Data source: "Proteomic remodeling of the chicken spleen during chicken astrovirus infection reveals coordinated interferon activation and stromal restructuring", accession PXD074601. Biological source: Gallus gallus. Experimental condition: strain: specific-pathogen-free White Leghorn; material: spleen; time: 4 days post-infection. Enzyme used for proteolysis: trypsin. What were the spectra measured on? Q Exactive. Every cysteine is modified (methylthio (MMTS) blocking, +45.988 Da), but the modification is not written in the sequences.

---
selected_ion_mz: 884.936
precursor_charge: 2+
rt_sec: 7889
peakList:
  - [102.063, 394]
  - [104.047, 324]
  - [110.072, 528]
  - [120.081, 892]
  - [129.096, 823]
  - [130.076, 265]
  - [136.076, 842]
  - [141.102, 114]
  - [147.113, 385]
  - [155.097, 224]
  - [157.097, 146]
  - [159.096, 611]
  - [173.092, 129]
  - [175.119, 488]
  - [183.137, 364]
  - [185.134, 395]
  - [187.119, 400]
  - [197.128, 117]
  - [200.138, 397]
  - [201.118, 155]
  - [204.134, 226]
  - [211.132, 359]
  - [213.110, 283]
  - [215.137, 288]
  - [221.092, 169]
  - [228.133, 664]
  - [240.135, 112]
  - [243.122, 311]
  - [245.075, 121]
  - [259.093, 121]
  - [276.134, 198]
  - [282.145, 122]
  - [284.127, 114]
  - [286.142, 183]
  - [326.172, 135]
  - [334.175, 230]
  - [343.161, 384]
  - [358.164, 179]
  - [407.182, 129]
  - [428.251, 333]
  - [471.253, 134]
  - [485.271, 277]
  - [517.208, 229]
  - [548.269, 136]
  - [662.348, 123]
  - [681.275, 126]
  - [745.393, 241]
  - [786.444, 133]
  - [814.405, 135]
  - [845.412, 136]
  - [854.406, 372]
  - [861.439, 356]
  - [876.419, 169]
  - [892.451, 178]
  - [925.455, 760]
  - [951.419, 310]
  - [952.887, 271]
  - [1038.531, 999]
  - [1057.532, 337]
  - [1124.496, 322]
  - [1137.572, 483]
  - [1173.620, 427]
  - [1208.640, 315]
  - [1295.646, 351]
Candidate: NLDMSAVLAEINHADR - 0.99
Elemental formula: C73H121N23O26S; Monoisotopic mass: 1767.8574 Da; Matched intensity: 25%; Order not fixed by the main ion series: N1-L2, M4-S5, A6-V7, E10-D15
Matched peaks: 1038.531 = y9; 925.455 = y8; 228.133 = b2; 110.072 = H immonium; 175.119 = y1; 200.138 = a2; 343.161 = b3; 854.406 = y7; 1208.640 = y11; 876.419 = prec-NH3(2+)